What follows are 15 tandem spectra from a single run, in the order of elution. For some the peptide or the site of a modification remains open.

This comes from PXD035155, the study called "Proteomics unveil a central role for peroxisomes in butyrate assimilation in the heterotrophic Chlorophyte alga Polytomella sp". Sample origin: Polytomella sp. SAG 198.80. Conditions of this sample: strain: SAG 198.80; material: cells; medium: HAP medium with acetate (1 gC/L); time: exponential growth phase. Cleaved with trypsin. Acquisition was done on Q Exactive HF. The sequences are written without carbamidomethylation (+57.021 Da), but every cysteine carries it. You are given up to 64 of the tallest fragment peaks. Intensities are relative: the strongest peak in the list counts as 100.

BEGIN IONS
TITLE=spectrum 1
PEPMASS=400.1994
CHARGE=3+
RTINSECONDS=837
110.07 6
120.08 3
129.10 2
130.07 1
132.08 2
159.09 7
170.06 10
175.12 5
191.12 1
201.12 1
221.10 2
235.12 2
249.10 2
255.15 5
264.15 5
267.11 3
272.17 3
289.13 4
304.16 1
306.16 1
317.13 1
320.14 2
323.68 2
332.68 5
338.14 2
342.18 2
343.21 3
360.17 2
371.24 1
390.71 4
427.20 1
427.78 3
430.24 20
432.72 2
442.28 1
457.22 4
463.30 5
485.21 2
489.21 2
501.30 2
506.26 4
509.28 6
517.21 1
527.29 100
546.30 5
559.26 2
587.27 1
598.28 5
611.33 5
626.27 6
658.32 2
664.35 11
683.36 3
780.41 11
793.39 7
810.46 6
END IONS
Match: WFAEHPSAPR at M+1
How sure: high
Competing matches: none in contention
Labelled peaks: 110.07 immonium H, 120.08 immonium F, 159.09 immonium W, 175.12 y1, 235.12 HP internal, 249.10 EH-18 internal, 255.15 y2-17, 264.15 y5^2, 267.11 EH internal, 272.17 y2, 306.16 a2, 320.14 AEH-18 internal, 323.68 y6-18^2, 332.68 y6^2, 338.14 AEH internal, 343.21 y3, 430.24 y4, 432.72 y8^2, 485.21 FAEH internal, 506.26 y9^2, 509.28 y5-18, 527.29 y5, 664.35 y6, 793.39 y7

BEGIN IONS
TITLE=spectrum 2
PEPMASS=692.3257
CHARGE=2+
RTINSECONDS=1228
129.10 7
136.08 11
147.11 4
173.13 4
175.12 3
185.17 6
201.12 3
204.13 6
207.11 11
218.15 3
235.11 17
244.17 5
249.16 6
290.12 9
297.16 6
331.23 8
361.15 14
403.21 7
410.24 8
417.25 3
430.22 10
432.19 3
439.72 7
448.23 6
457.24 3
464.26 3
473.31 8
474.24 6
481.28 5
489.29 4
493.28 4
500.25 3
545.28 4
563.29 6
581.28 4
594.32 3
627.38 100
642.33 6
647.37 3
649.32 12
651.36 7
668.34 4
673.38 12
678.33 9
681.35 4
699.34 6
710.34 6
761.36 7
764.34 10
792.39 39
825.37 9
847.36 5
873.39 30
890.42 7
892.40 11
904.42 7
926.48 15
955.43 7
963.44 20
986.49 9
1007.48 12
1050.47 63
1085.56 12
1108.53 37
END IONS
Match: YAVSAQN[+0.9840]CWVGK
How sure: high
Competing matches: none in contention
Labelled peaks: 129.10 y1-18, 136.08 immonium Y, 147.11 y1, 204.13 y2, 207.11 a2, 235.11 b2, 403.21 b4-18, 474.24 b5-18, 489.29 y4, 649.32 y5, 764.34 y6, 892.40 y7, 963.44 y8, 1050.47 y9

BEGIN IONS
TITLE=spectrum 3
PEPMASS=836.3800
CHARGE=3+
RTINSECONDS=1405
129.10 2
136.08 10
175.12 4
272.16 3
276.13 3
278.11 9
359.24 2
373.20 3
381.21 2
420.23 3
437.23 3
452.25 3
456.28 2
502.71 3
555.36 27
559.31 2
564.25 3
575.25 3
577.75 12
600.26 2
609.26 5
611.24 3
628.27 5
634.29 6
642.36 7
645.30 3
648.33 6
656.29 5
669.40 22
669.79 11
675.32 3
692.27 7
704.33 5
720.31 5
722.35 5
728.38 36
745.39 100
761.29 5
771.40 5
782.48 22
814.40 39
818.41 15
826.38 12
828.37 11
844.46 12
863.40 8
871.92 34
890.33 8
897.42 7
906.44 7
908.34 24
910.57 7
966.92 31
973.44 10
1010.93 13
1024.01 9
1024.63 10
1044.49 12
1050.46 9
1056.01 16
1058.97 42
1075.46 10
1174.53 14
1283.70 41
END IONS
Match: GGYLGDSDN[+0.9840]GDGDGSDNKLNPVIAR
How sure: fairly high
Competing matches: none in contention
Labelled peaks: 136.08 immonium Y, 175.12 y1, 278.11 b3, 359.24 y3, 555.36 y5, 642.36 y12^2, 669.40 y6, 728.38 y14^2, 782.48 y7, 814.40 y16^2, 863.40 y17-17^2, 871.92 y17^2, 910.57 y8, 1024.63 y9, 1050.46 y21-17^2, 1058.97 y21^2, 1283.70 y12

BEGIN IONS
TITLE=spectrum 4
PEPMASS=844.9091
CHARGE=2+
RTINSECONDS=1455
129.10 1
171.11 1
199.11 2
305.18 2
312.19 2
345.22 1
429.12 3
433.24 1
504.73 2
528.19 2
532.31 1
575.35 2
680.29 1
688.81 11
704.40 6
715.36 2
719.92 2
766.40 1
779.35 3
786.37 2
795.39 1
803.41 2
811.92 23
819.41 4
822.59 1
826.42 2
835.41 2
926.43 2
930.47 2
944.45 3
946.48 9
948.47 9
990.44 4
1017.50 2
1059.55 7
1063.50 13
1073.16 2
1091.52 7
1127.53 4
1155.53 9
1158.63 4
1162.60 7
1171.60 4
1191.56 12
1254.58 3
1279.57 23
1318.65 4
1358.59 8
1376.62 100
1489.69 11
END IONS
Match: TPLPSEDEDELSISR at M+1
How sure: high
Competing matches: none in contention
Labelled peaks: 171.11 a2, 199.11 b2, 312.19 b3, 575.35 y5, 680.29 y12-17^2, 688.81 y12^2, 704.40 y6, 819.41 y7, 835.41 precursor-18^2, 930.47 y8-18, 948.47 y8, 1063.50 y9, 1279.57 y11, 1358.59 y12-18, 1376.62 y12, 1489.69 y13

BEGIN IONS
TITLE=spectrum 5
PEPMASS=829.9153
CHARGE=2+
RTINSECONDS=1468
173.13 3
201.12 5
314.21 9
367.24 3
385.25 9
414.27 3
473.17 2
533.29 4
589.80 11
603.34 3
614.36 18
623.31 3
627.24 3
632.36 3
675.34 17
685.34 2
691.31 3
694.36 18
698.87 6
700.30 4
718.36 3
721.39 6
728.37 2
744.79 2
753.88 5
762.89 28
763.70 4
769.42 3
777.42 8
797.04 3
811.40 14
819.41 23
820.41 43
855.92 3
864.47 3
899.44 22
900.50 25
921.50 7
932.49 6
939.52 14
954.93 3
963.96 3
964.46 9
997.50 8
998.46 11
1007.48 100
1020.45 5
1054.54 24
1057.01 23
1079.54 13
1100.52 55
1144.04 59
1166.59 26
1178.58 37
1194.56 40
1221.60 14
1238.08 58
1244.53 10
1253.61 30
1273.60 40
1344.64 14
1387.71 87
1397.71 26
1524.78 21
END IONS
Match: QMTELDIGHVGEVTK at M+2
How sure: low
Competing matches: none in contention
Labelled peaks: 473.17 b4-17, 533.29 y5, 632.36 y6, 700.30 b6-18, 769.42 y7, 820.41 precursor-17^2, 921.50 y9-18, 939.52 y9, 1007.48 b9-18, 1054.54 y10, 1397.71 y13

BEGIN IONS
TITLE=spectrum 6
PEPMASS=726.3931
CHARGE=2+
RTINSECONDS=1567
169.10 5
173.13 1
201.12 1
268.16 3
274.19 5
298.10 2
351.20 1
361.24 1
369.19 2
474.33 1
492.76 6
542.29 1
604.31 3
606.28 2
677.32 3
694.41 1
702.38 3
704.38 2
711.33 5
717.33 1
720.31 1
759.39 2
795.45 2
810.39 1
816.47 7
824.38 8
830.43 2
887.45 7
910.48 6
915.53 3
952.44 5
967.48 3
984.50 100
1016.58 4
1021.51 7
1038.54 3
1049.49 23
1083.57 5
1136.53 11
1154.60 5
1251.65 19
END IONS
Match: TVPAVPGAQEIDVR
How sure: high
Competing matches: none in contention
Peptide ends: one end was not made by the enzyme
Labelled peaks: 169.10 PA internal, 173.13 a2, 201.12 b2, 268.16 VPA internal, 274.19 y2, 351.20 b4-18, 492.76 y9^2, 542.29 y10^2, 759.39 y6, 830.43 y7, 887.45 y8, 967.48 y9-17, 984.50 y9, 1083.57 y10, 1251.65 y12

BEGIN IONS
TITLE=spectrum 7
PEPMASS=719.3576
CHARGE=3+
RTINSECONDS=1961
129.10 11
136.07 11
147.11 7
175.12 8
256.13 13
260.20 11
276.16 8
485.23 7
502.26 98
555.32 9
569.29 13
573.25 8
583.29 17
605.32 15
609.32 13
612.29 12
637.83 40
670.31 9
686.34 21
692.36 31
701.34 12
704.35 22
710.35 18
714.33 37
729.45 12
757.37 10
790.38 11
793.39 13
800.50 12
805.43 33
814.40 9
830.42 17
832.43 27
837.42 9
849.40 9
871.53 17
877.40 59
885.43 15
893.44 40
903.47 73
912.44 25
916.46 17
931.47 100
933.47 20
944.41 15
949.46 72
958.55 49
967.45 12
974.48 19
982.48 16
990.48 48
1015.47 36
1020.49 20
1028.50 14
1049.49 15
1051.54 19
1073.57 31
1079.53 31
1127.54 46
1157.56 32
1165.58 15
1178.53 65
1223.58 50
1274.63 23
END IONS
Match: KALQDMPFPHIYPDPETR at M+1
How sure: high
Competing matches: none in contention
Labelled peaks: 136.07 immonium Y, 175.12 y1, 276.16 y2, 485.23 y4-17, 502.26 y4, 583.29 b10^2, 670.31 b6-17, 686.34 y11^2, 714.33 y6, 877.40 y7, 903.47 a8, 931.47 b8, 990.48 y8, 1028.50 b9, 1127.54 y9, 1165.58 b10

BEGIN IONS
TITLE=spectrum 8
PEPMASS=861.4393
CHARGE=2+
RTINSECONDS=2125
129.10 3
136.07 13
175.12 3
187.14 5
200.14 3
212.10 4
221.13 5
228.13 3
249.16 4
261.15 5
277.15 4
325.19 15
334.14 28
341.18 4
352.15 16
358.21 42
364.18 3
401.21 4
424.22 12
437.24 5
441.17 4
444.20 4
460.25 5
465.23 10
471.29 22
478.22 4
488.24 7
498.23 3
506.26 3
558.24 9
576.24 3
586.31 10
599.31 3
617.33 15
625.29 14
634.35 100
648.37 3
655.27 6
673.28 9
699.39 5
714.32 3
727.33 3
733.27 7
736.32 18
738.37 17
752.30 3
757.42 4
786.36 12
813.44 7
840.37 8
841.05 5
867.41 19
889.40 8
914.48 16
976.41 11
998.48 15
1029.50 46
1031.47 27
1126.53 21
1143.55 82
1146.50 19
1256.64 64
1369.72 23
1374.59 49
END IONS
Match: TSYLLNDTNLDLPNK at M+1
How sure: high
Competing matches: none in contention
Labelled peaks: 129.10 y1-18, 136.07 immonium Y, 200.14 LN-28 internal, 212.10 PN internal, 228.13 LN internal, 249.16 YL-28 internal, 261.15 y2, 277.15 YL internal, 325.19 LPN internal, 334.14 b3-18, 341.18 y3-17, 352.15 b3, 358.21 y3, 364.18 SYL internal, 437.24 a4, 444.20 LNDT internal, 465.23 b4, 471.29 y4, 586.31 y5, 699.39 y6, 813.44 y7, 914.48 y8, 1126.53 y10-17, 1143.55 y10, 1256.64 y11, 1369.72 y12

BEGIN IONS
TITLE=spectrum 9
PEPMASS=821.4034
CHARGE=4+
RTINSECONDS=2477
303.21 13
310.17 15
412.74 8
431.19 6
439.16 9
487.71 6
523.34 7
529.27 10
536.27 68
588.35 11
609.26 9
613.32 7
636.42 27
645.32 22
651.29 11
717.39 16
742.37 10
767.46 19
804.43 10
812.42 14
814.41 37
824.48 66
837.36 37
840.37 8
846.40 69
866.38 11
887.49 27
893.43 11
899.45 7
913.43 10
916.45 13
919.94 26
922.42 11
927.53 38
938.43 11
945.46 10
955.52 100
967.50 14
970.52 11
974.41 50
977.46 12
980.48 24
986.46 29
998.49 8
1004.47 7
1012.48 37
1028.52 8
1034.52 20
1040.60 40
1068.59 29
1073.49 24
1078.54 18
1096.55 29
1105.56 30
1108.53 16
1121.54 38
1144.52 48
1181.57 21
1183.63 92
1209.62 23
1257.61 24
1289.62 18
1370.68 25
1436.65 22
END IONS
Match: VR[+14.0157]PIGVMGMLDQGEGDDKLIAVHADDPEYK
How sure: medium
Competing matches: none in contention
Labelled peaks: 310.17 y2, 412.74 b8^2, 439.16 HADD internal, 487.71 y8^2, 536.27 y4, 636.42 b6, 651.29 y5, 767.46 b7, 824.48 b8, 837.36 y7, 893.43 y16^2, 916.45 b26^3, 927.53 a9, 955.52 b9, 974.41 y8, 977.46 y18-18^2, 986.46 y18^2, 1073.49 y9, 1096.55 b21-18^2, 1105.56 b21^2, 1144.52 y10, 1183.63 b11, 1257.61 y11, 1370.68 y12

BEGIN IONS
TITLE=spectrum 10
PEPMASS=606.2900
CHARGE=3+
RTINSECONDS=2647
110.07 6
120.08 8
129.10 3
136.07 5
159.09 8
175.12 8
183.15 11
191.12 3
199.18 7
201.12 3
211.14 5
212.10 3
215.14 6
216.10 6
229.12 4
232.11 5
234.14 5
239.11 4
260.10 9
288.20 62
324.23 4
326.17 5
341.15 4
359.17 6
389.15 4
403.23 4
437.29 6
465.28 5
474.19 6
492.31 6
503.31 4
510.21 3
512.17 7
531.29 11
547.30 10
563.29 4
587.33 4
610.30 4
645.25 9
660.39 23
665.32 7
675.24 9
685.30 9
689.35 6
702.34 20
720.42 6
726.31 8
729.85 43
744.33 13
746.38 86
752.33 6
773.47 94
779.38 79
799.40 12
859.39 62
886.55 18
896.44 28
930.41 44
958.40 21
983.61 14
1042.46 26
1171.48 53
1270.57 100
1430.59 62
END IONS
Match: VCVEYVWIGGTGADLR and a sodium ion in place of a proton (+21.982 Da), position not fixed by the fragments
How sure: fairly high
Competing matches: none in contention
Labelled peaks: 136.07 immonium Y, 159.09 immonium W, 175.12 y1, 216.10 GGT internal, 232.11 a2, 260.10 b2, 288.20 y2, 359.17 b3, 403.23 y3, 531.29 y5, 689.35 y7, 729.85 y13^2, 746.38 y8, 779.38 y14^2, 859.39 y15^2, 930.41 a7, 958.40 b7

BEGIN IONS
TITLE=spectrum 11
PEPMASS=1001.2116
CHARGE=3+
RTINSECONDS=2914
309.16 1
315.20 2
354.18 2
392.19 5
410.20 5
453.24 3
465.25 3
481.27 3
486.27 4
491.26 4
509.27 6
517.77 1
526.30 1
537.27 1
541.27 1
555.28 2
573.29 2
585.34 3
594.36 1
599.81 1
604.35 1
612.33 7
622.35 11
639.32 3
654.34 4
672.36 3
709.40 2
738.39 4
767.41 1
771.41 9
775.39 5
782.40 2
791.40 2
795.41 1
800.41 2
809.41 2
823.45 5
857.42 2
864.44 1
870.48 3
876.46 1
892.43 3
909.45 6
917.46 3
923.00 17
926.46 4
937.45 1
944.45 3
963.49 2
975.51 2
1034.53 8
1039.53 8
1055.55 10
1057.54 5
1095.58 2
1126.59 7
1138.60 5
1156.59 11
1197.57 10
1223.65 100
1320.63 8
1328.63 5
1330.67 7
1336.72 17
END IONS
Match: VESGSIVGAGSIVPPNTVIPAGQVWVGNPAK at M+1
How sure: high
Competing matches: none in contention
Labelled peaks: 309.16 PPN internal, 315.20 y3, 354.18 PAGQ internal, 410.20 PPNT internal, 453.24 PAGQV internal, 486.27 y5, 491.26 y9-17^2, 509.27 PPNTV internal, 555.28 b6-18, 573.29 b6, 585.34 y6, 612.33 y12^2, 622.35 PPNTVI internal, 639.32 PAGQVW internal, 654.34 b7-18, 672.36 b7, 771.41 y7, 782.40 b9-18, 800.41 b9, 857.42 b10, 870.48 y8, 923.00 y18^2, 926.46 b11-18, 944.45 b11, 1039.53 b12-18, 1055.55 y10, 1057.54 b12, 1126.59 y11, 1138.60 b13-18, 1223.65 y12, 1336.72 y13

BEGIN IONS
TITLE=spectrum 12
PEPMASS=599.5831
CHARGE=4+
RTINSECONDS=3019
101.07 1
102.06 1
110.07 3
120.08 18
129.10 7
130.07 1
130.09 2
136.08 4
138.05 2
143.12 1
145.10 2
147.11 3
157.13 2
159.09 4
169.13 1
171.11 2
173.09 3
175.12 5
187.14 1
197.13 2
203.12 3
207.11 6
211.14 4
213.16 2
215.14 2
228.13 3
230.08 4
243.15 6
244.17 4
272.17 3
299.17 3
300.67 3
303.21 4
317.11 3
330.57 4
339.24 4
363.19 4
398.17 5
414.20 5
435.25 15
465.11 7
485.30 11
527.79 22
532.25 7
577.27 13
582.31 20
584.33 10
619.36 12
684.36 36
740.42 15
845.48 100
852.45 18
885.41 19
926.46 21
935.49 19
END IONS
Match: FSDNIKPILEALNAGVLN[+0.9840]GRPR
How sure: fairly high
Competing matches: none in contention
Labelled peaks: 102.06 immonium E, 120.08 immonium F, 175.12 y1, 207.11 a2, 228.13 AGV internal, 243.15 y4^2, 272.17 y2, 299.17 ALN internal, 300.67 y5^2, 317.11 SDN internal, 339.24 IKP internal, 435.25 y8^2, 485.30 y4, 527.79 y10^2, 577.27 b5, 584.33 y11^2, 684.36 y13^2

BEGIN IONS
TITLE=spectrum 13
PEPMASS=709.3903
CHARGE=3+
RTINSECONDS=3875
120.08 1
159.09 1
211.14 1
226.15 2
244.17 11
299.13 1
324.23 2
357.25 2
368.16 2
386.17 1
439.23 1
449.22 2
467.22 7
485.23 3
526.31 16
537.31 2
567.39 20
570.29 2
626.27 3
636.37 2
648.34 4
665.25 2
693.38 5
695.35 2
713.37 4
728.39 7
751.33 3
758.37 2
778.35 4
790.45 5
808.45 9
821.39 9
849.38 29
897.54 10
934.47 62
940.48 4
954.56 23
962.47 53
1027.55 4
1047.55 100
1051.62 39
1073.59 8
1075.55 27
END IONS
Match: GGWDNLLAIIPGGSSVPLLPK, carrying a sodium ion in place of a proton (+21.982 Da) at an undetermined site
How sure: fairly high
Competing matches: none in contention
Labelled peaks: 159.09 immonium W, 211.14 IP internal, 226.15 y2-18, 244.17 y2, 299.13 PGGS internal, 324.23 IIP internal, 357.25 y3, 386.17 PGGSS internal, 485.23 PGGSSV internal, 526.31 y11^2, 567.39 y5, 778.35 b7, 821.39 a8, 849.38 b8, 897.54 y9, 934.47 a9, 954.56 y10, 962.47 b9, 1047.55 a10, 1051.62 y11, 1075.55 b10

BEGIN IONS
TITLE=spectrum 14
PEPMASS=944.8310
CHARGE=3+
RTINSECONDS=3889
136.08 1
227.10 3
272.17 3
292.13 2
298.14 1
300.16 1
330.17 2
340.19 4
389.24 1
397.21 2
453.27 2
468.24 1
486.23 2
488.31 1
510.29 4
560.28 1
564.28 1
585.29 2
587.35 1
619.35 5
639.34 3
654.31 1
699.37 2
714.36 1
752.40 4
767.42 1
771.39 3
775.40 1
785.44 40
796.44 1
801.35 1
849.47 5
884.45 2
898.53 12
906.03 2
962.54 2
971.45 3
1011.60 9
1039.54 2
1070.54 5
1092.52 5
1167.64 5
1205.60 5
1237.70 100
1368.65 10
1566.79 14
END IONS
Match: GIESVEGVEAVIYQVPEILPAEVLEK + a sodium ion in place of a proton (+21.982 Da) (site open)
How sure: low
Competing matches: none in contention
Labelled peaks: 136.08 immonium Y, 227.10 PE internal, 292.13 YQ internal, 298.14 PAE internal, 300.16 b3, 330.17 IES internal, 340.19 PEI internal, 389.24 y3, 397.21 PAEV internal, 453.27 PEIL internal, 468.24 b5-18, 488.31 y4, 510.29 PAEVL internal, 619.35 y11^2, 639.34 PAEVLE internal, 654.31 b7-18, 767.42 y7-18, 771.39 b8, 785.44 y7, 898.53 y8, 1011.60 y9, 1092.52 b11, 1205.60 b12, 1237.70 y11, 1368.65 b13

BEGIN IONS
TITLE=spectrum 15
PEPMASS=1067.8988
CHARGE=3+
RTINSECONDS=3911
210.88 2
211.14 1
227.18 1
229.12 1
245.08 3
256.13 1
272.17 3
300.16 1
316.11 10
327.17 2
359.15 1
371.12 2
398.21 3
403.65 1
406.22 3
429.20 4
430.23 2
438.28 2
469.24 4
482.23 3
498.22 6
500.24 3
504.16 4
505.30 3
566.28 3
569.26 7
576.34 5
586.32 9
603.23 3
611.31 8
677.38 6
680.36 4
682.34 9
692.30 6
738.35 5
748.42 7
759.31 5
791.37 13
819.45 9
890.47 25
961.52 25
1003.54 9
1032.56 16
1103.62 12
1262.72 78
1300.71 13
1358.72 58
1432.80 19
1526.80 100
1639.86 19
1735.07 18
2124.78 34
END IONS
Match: DEALASITSSPLFLDLPAPSAAAAAAATAVSATK at M+2
How sure: fairly high
Competing matches: none in contention
Labelled peaks: 211.14 PL internal, 229.12 LD internal, 245.08 b2, 256.13 APS internal, 316.11 b3, 327.17 APSA internal, 406.22 y4, 429.20 b4, 469.24 PSAAAA internal, 482.23 b5-18, 500.24 b5, 505.30 y5, 569.26 b6-18, 576.34 y6, 586.32 PLFLD internal, 677.38 y7, 682.34 b7-18, 748.42 y8, 819.45 y9, 961.52 y11, 1032.56 y12, 1103.62 y13, 1358.72 y16, 1526.80 y18